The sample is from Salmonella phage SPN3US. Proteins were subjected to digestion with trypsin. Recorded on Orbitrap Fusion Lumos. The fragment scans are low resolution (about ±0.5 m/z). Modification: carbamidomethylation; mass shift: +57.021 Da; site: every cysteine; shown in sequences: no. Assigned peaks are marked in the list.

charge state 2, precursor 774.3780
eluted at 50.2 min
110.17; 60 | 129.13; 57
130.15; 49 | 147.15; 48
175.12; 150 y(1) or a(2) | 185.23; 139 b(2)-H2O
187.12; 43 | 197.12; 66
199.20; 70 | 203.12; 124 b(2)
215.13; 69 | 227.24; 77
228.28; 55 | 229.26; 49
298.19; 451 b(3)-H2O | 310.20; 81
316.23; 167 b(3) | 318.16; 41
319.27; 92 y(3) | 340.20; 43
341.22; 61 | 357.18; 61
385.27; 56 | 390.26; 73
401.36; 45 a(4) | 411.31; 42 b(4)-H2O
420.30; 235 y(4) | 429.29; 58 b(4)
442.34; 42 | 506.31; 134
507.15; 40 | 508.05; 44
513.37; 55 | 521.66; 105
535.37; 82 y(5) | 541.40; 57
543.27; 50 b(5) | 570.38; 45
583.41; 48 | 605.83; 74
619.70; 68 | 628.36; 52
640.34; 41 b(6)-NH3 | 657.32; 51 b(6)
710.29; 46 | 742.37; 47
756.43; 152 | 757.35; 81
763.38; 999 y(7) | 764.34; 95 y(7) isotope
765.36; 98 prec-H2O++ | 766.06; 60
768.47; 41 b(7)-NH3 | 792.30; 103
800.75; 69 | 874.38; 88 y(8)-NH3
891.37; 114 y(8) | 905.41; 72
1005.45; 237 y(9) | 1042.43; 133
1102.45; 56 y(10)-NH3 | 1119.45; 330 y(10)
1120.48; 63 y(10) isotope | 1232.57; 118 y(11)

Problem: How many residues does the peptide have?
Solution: 14 amino acid residues.

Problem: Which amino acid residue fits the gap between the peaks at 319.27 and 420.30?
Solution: It works out to 101.03, which fits threonine (T) (residue mass 101.05).

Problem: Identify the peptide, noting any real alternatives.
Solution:
1) TTLLNNQPMDTGSR: 0.99